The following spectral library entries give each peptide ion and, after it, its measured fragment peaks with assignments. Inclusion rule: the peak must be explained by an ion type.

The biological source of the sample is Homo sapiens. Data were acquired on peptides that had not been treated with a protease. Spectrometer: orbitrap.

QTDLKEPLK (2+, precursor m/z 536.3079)
-----
- 84.045,151 immonium E-H2O
- 84.082,531 immonium K-NH3
- 86.097,745 immonium L/I
- 88.040,58 immonium D
- 101.072,120 a1
- 102.056,74 immonium E
- 129.103,1000 y1-H2O
- 130.087,337 y1-NH3
- 147.113,536 y1
- 212.103,90 b2-H2O
- 213.087,57 b2-NH3
- 242.187,67 y2-H2O
- 260.198,95 y2
- 327.130,80 b3-H2O
- 328.114,61 b3-NH3
- 357.251,556 y3
- 364.240,118 y6^2
- 397.708,64 b7-H2O^2
- 421.758,63 y7^2
- 468.286,231 y4-H2O
- 486.289,102 y4
- 527.303,835 precursor-H2O^2
- 527.795,542 precursor-NH3^2
- 568.306,75 b5-H2O
- 614.390,225 y5
- 698.337,273 b6-NH3
- 727.481,120 y6
- 795.389,100 b7-NH3
- 842.503,203 y7
- 907.489,68 b8-H2O
- 943.550,59 y8
-----
Probability: 99%

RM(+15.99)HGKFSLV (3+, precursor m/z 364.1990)
-----
- 84.082,538 immonium K-NH3
- 86.097,1000 immonium L/I
- 110.072,300 immonium H
- 118.087,676 y1
- 120.081,404 immonium F
- 221.106,106 b3^2
- 240.146,76 b2-CH4SO
- 313.663,97 b5^2
- 387.199,70 b6^2
- 421.710,81 b7-H2O^2
- 434.225,48 b4-CH4SO
- 441.205,53 b3
- 487.256,45 b8^2
- 498.224,66 b4
- 562.325,94 b5-CH4SO
- 626.315,36 b5
- 755.380,210 b6-H2O
- 796.425,39 b7-CH4SO
- 860.420,210 b7
-----
Probability: 95%

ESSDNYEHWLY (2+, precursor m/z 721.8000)
-----
- 102.054,176 a1
- 110.072,339 immonium H
- 136.076,1000 immonium Y
- 159.092,748 immonium W
- 182.082,875 y1
- 189.087,366 a2
- 199.072,430 b2-H2O
- 203.066,81 int. SD
- 217.083,165 b2
- 249.098,97 int. EH-H2O
- 267.110,225 int. EH
- 272.178,100 int. WL-CO
- 286.104,126 b3-H2O
- 295.166,229 y2
- 300.171,170 int. WL
- 317.109,68 int. SDN
- 324.146,310 int. HW
- 401.131,112 b4-H2O
- 430.175,160 int. YEH
- 435.177,121 int. EHW-H2O
- 437.228,79 int. HWL
- 453.188,311 int. EHW
- 481.247,74 y3
- 515.175,106 b5-H2O
- 566.277,106 int. EHWL
- 616.254,197 int. YEHW
- 618.305,257 y4
- 678.236,214 b6-H2O
- 729.337,168 y5-H2O
- 747.340,128 y5
- 910.406,133 y6
- 934.359,108 a8
- 944.343,752 b8-H2O
- 945.326,138 b8-NH3
- 962.351,252 b8
- 1024.459,104 y7
- 1120.443,73 a9
- 1130.416,347 b9-H2O
- 1139.481,135 y8
- 1148.426,185 b9
- 1226.498,268 y9
- 1243.501,177 b10-H2O
- 1261.492,78 b10
-----
Probability: 99%

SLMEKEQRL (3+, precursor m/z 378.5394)
-----
- 84.045,70 immonium E-H2O
- 84.081,401 immonium K-NH3
- 86.097,495 immonium L/I
- 102.056,63 immonium E
- 104.053,249 immonium M
- 132.102,22 y1
- 173.129,1000 a2
- 201.124,112 b2
- 233.096,144 int. ME-CO
- 261.092,64 int. ME
- 270.193,21 y2-H2O
- 288.204,34 y2
- 328.692,69 y5-NH3^2
- 399.239,15 y3-NH3
- 401.728,72 y6^2
- 416.263,183 y3
- 518.231,14 int. MEKE
- 527.294,27 y4-H2O
- 545.306,271 y4
- 656.373,23 y5-NH3
- 673.400,564 y5
- 784.432,235 y6-H2O
- 785.419,16 y6-NH3
- 802.445,197 y6
- 933.484,360 y7
- 1046.568,51 y8
-----
Probability: 99%

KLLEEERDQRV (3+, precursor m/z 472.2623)
-----
- 101.108,25 a1
- 102.056,15 immonium E
- 118.087,15 y1
- 169.134,20 b3-H2O^2
- 199.181,70 int. LL-CO
- 214.192,13 a2
- 215.140,48 int. LE-CO
- 224.176,35 b2-H2O
- 225.160,40 b2-NH3
- 227.175,23 int. LL
- 242.187,21 b2
- 243.134,24 int. LE
- 257.160,13 y2-NH3
- 285.166,22 int. QR
- 286.150,12 int. ER
- 337.192,40 y5^2
- 384.240,15 y3-H2O
- 385.220,22 y3-NH3
- 392.709,18 y6-H2O^2
- 401.179,25 int. ERD
- 401.713,133 y6^2
- 402.247,438 y3
- 466.234,70 y7^2
- 466.585,115 precursor-NH3^3
- 467.288,15 b4-NH3
- 498.755,14 b8-NH3^2
- 507.269,30 b8^2
- 517.274,26 y4
- 521.751,21 y8-H2O^2
- 530.222,20 int. EERD
- 530.756,112 y8^2
- 578.783,16 y9-NH3^2
- 587.298,750 y9^2
- 635.328,18 y10-NH3^2
- 643.838,1000 y10^2
- 914.432,51 y7-NH3
-----
Probability: 99%

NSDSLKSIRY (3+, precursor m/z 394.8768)
-----
- 84.082,390 immonium K-NH3
- 86.097,452 immonium L/I
- 87.056,269 a1
- 88.040,108 immonium D
- 112.088,35 immonium R-NH3
- 136.076,265 immonium Y
- 173.129,232 int. SL-CO
- 174.088,41 a2
- 175.072,39 int. SD-CO
- 182.083,51 y1
- 185.056,65 b2-NH3
- 201.124,49 int. SL
- 202.084,18 b2
- 203.067,73 int. SD
- 242.188,31 int. LK
- 270.194,19 int. IR
- 272.088,48 int. SDS-H2O
- 290.098,57 int. SDS
- 300.083,50 b3-NH3
- 321.157,86 y2-NH3
- 325.187,92 y5-NH3^2
- 333.701,174 y5^2
- 338.183,215 y2
- 357.227,40 int. SIR
- 390.245,91 y6^2
- 424.756,28 y7-H2O^2
- 451.266,186 y3
- 482.269,26 y8-H2O^2
- 520.292,32 y4-H2O
- 525.780,20 y9-H2O^2
- 538.301,1000 y4
- 649.370,27 y5-NH3
- 666.396,401 y5
- 779.482,66 y6
- 866.511,482 y7
- 981.538,165 y8
- 1068.567,228 y9
-----
Probability: 99%